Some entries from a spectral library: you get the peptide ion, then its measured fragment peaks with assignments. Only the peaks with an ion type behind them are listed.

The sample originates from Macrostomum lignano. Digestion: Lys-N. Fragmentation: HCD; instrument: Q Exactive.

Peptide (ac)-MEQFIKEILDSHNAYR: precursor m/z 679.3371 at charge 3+
<peaks>
mz:101.072 int:337 (immonium Q)
mz:102.056 int:982 (immonium E)
mz:104.053 int:597 (immonium M)
mz:110.072 int:843 (immonium H)
mz:120.081 int:999 (immonium F)
mz:136.076 int:442 (immonium Y)
mz:146.064 int:890 (a(1))
mz:174.059 int:767 (b(1))
mz:175.119 int:389 (y(1))
mz:225.099 int:249 (int(SH))
mz:240.098 int:632 (int(EQ-H2O))
mz:258.109 int:689 (int(EQ))
mz:303.101 int:390 (b(2))
mz:330.664 int:416 (y(5)^2+)
mz:338.183 int:139 (y(2))
mz:371.230 int:154 (int(IKE))
mz:374.181 int:568 (y(6)^2+)
mz:387.166 int:164 (int(EQF-H2O))
mz:405.177 int:177 (int(EQF))
mz:409.219 int:288 (y(3))
mz:431.160 int:404 (b(3))
mz:431.694 int:139 (y(7)^2+)
mz:488.238 int:143 (y(8)^2+)
mz:523.263 int:854 (y(4))
mz:578.229 int:434 (b(4))
mz:609.300 int:153 (y(10)^2+)
mz:660.321 int:296 (y(5))
mz:673.347 int:414 (y(11)^2+)
mz:729.888 int:154 (y(12)^2+)
mz:747.353 int:667 (y(6))
mz:862.381 int:718 (y(7))
mz:948.451 int:240 (b(7))
mz:975.466 int:529 (y(8))
mz:1088.551 int:297 (y(9))
mz:1217.595 int:296 (y(10))
mz:1345.693 int:138 (y(11))
</peaks>
Confidence: 0.99

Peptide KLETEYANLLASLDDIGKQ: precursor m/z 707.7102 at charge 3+
<peaks>
mz:101.072 int:80 (immonium Q)
mz:102.056 int:78 (immonium E)
mz:130.050 int:478 (y(1)-NH3)
mz:136.076 int:498 (immonium Y)
mz:147.077 int:776 (y(1))
mz:157.134 int:124 (int(LA-CO))
mz:159.077 int:94 (int(AS))
mz:173.129 int:256 (int(SL-CO))
mz:185.129 int:132 (int(LA))
mz:186.088 int:173 (int(AN))
mz:186.124 int:896 (int(GK))
mz:200.140 int:98 (int(NL-CO))
mz:201.124 int:278 (int(SL))
mz:213.087 int:68 (int(ET-H2O))
mz:228.134 int:75 (int(NL))
mz:229.119 int:101 (int(LD))
mz:231.098 int:72 (int(ET))
mz:275.172 int:381 (y(2))
mz:299.208 int:120 (int(IGK))
mz:316.150 int:115 (int(SLD))
mz:332.193 int:842 (y(3))
mz:344.146 int:251 (int(LDD))
mz:349.151 int:108 (int(YAN))
mz:371.229 int:115 (b(3))
mz:387.187 int:62 (int(ASLD))
mz:394.162 int:73 (int(TEY))
mz:401.167 int:90 (int(DDIG))
mz:418.214 int:89 (b(7)^2+)
mz:431.178 int:237 (int(SLDD))
mz:445.277 int:350 (y(4))
mz:475.235 int:149 (b(8)^2+)
mz:531.777 int:236 (b(9)^2+)
mz:560.304 int:212 (y(5))
mz:601.322 int:195 (b(5))
mz:675.332 int:424 (y(6))
mz:764.383 int:287 (b(6))
mz:788.417 int:167 (y(7))
mz:835.421 int:313 (b(7))
mz:875.449 int:407 (y(8))
mz:928.474 int:92 (y(9)-H2O)
mz:932.437 int:150 (b(8)-NH3)
mz:946.486 int:570 (y(9))
mz:949.464 int:999 (b(8))
mz:1034.555 int:86 (a(9))
mz:1045.526 int:97 (b(9)-NH3)
mz:1059.571 int:145 (y(10))
mz:1062.548 int:727 (b(9))
mz:1175.630 int:76 (b(10))
</peaks>
Confidence: 0.99

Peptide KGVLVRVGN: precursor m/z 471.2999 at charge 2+
<peaks>
mz:101.108 int:80 (a(1))
mz:112.087 int:24 (immonium R-NH3)
mz:129.103 int:999 (int(GV-CO))
mz:133.061 int:60 (y(1))
mz:157.097 int:21 (int(GV))
mz:168.113 int:53 (b(2)-H2O)
mz:169.097 int:159 (b(2)-NH3)
mz:173.056 int:24 (y(2)-NH3)
mz:185.165 int:33 (int(VL-CO))
mz:186.124 int:102 (b(2))
mz:190.082 int:26 (y(2))
mz:213.160 int:29 (int(VL))
mz:240.171 int:26 (b(5)-H2O^2+)
mz:257.198 int:59 (a(3))
mz:267.182 int:73 (b(3)-H2O)
mz:268.166 int:86 (b(3)-NH3)
mz:270.181 int:54 (int(GVL))
mz:285.192 int:87 (b(3))
mz:289.151 int:19 (y(3))
mz:318.713 int:20 (b(6)-NH3^2+)
mz:370.282 int:44 (a(4))
mz:398.277 int:49 (b(4))
mz:428.226 int:44 (y(4)-NH3)
mz:445.252 int:88 (y(4))
mz:462.295 int:25 (parent-H2O^2+)
mz:462.786 int:235 (parent-NH3^2+)
mz:527.295 int:81 (y(5)-NH3)
mz:544.321 int:239 (y(5))
mz:636.420 int:21 (b(6)-NH3)
mz:640.379 int:151 (y(6)-NH3)
mz:653.447 int:19 (b(6))
mz:657.405 int:407 (y(6))
mz:739.448 int:93 (y(7)-NH3)
mz:756.474 int:208 (y(7))
mz:796.469 int:432 (y(8)-NH3)
mz:813.496 int:839 (y(8))
</peaks>
Confidence: 0.99

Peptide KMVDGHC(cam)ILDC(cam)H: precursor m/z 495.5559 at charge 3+
<peaks>
mz:101.108 int:94 (a(1))
mz:104.053 int:81 (immonium M)
mz:110.072 int:999 (immonium H)
mz:133.043 int:199 (immonium C(cam))
mz:156.077 int:617 (y(1))
mz:298.097 int:176 (y(2)-H2O)
mz:316.108 int:337 (y(2))
mz:414.679 int:52 (b(7)^2+)
mz:431.135 int:143 (y(3))
mz:544.220 int:145 (y(4))
mz:563.725 int:53 (y(9)^2+)
mz:657.303 int:71 (y(5))
mz:668.318 int:69 (b(6))
mz:817.336 int:98 (y(6))
</peaks>
Confidence: 0.99